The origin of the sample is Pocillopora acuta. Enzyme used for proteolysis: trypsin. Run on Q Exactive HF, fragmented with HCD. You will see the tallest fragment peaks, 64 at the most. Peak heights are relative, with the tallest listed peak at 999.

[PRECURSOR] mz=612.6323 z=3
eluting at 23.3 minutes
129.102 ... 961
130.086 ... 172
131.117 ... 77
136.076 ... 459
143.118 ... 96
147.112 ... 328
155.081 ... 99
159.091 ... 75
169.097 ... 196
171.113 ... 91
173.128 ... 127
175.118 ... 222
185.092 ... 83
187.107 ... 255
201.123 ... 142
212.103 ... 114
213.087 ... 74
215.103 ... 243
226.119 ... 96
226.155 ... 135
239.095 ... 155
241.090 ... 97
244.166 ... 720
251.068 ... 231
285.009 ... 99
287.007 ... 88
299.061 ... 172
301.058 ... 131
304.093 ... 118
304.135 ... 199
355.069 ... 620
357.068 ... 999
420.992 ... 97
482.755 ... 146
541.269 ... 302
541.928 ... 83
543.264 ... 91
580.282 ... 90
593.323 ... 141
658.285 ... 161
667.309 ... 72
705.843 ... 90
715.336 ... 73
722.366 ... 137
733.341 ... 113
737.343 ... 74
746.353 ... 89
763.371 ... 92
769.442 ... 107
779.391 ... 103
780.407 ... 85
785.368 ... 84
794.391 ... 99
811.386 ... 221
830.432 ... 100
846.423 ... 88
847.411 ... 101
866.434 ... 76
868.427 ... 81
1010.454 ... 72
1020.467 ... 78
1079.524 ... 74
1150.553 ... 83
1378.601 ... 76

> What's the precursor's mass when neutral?
1834.875 Da, which is the difference m/z − 1.00728 multiplied by 3.

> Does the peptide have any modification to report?
Yes. To be listed: oxidation on M5.

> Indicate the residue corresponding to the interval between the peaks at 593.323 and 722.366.
Between the peaks lies a gap of 129.043, matching glutamate (E), for which the residue mass is 129.043.

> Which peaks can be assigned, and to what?
y1-H2O: 129.102
y1-NH3: 130.086
immonium Y: 136.076
y1: 147.112
a2: 187.107
b2: 215.103
y2-H2O: 226.155
y2: 244.166
y8++: 482.755
y5: 593.323
int(PNM(ox)LAD): 658.285
y12++: 705.843
y6: 722.366
y14-CH4SO++: 779.391
y14++: 811.386
y9: 1079.524
y10: 1150.553

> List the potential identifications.
VDPNM(ox)LADNKEYSVPK
ID confidence: very strong, 99%
Alternative assignments: none close

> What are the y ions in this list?
y1, y2, y5, y6, y8, y9, y10, y12 and y14.

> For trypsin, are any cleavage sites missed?
Missed after K10; count 1.

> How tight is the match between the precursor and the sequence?
The m/z should be 612.6330 in theory, so the error is -1.1 ppm.

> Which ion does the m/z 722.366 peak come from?
It is y6 at m/z 722.366: the last 6 residues (EYSVPK), charge 1+.